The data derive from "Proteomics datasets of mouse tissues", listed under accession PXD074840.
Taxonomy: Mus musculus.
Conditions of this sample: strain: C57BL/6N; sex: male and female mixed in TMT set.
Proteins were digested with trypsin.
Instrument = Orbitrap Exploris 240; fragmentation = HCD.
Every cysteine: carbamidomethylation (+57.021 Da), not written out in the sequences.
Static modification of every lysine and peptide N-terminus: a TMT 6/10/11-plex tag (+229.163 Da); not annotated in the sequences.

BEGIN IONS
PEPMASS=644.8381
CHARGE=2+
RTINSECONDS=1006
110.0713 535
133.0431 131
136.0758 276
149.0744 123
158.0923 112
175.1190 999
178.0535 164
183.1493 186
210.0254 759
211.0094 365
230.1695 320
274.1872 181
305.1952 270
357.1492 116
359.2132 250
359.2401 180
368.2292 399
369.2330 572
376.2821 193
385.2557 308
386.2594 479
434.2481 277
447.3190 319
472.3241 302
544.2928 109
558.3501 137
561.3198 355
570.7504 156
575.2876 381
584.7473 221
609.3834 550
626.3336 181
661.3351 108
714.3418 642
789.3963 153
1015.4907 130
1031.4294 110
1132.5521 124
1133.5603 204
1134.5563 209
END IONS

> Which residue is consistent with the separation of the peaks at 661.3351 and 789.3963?
Peak-to-peak difference 128.0612; matches glutamine (Q), residue mass 128.0586.

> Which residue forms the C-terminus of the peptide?
R (arginine).

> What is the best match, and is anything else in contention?
ESSQQPEVR
Confidence: 99%
Next best: -

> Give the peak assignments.
158.0923: y1-NH3, 175.1190: y1, 230.1695: tag ion, 274.1872: y2, 359.2132: b1, 661.3351: b4, 789.3963: b5, 1015.4907: b7

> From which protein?
NAD-capped RNA hydrolase NUDT12 (Nudt12, Q9DCN1), residues 167 to 175.

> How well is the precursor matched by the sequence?
Referenced to the computed m/z of 644.8384, the error is -0.4 ppm.

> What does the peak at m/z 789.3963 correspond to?
m/z: 789.3963 | Ion: b5 | Description: the first 5 residues (ESSQQ), charge 1+